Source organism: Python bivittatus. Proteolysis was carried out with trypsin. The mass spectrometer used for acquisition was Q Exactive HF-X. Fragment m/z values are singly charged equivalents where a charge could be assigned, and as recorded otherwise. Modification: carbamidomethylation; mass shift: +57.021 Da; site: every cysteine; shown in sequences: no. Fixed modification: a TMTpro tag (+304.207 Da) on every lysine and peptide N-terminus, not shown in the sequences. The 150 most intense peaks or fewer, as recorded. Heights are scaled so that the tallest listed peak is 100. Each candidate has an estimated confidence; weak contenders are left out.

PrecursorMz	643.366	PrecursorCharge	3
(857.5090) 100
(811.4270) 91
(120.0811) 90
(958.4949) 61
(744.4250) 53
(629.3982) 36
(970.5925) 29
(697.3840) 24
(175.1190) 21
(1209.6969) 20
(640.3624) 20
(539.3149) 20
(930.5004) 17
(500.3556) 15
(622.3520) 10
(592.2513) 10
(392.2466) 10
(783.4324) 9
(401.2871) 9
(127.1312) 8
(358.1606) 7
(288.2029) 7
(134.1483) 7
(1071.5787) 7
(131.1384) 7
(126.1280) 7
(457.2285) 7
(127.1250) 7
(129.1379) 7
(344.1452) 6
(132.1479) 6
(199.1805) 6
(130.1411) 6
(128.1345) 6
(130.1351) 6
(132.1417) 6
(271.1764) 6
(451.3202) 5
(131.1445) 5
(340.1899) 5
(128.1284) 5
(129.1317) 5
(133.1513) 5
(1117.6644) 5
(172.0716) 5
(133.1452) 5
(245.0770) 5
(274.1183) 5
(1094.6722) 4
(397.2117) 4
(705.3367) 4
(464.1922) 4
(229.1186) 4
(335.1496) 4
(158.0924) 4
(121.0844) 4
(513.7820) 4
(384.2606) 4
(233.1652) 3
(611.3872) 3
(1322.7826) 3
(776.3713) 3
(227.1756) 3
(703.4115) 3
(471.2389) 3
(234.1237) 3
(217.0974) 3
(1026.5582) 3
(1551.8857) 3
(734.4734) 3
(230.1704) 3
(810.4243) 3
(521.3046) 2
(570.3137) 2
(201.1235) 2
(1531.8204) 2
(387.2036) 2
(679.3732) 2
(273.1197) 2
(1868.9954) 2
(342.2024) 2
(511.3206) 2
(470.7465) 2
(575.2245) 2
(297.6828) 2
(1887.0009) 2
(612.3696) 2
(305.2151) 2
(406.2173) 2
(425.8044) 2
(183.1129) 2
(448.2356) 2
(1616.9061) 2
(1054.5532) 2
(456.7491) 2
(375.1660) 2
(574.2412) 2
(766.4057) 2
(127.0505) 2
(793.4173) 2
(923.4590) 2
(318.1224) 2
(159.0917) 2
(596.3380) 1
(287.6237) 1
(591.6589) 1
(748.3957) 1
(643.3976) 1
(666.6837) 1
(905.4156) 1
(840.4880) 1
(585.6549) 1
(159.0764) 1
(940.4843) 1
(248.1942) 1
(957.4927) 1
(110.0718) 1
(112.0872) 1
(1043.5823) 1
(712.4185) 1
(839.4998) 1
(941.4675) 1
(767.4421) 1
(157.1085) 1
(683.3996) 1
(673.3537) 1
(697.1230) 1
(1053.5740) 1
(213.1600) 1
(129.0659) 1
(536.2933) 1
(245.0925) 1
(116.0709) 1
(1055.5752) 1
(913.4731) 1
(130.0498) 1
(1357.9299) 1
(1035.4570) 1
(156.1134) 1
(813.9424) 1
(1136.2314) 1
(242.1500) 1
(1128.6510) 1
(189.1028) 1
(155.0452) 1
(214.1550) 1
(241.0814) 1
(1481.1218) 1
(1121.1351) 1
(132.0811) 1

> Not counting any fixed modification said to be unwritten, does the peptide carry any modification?
No, there is none to report.

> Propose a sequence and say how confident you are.
1. SFTGNFIIDEVLLR | secure, 99%

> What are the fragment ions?
175.1190: y1; 288.2029: y2; 401.2871: y3; 500.3556: y4; 629.3982: y5; 744.4250: y6; 857.5090: y7; 970.5925: y8; 1117.6644: y9; 392.2466: b1; 539.3149: b2; 640.3624: b3; 697.3840: b4; 811.4270: b5; 958.4949: b6; 1071.5787: b7; 157.1085: y1-H2O; 158.0924: y1-NH3; 271.1764: y2-NH3; 384.2606: y3-NH3; 611.3872: y5-H2O; 839.4998: y7-H2O; 840.4880: y7-NH3; 521.3046: b2-H2O; 622.3520: b3-H2O; 679.3732: b4-H2O; 793.4173: b5-H2O; 940.4843: b6-H2O; 941.4675: b6-NH3; 1053.5740: b7-H2O; 1054.5532: b7-NH3; 511.3206: a2; 612.3696: a3; 783.4324: a5; 930.5004: a6; 1043.5823: a7; 159.0764: internal TG; 172.0716: internal GN; 199.1805: internal II-CO; 201.1235: internal ID-CO; 213.1600: internal VL; 227.1756: internal II; 229.1186: internal ID; 245.0770: internal DE; 273.1197: internal TGN; 342.2024: internal IID; 344.1452: internal DEV; 358.1606: internal IDE; 457.2285: internal IDEV; 112.0872: Imm-R-NH3; 120.0811: Imm-F; 305.2151: cleaved tag; 126.1280: reporter; 127.1250: reporter; 127.1312: reporter; 128.1284: reporter; 128.1345: reporter; 129.1317: reporter; 129.1379: reporter; 130.1351: reporter; 130.1411: reporter; 131.1384: reporter; 131.1445: reporter; 132.1417: reporter; 132.1479: reporter; 133.1452: reporter; 133.1513: reporter; 134.1483: reporter; 121.0844: Imm-F M+1

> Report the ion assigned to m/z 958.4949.
m/z 958.4949 is identified as b6, representing the first 6 residues (SFTGNF), charge 1+.

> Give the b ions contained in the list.
b1, b2, b3, b4, b5, b6 and b7.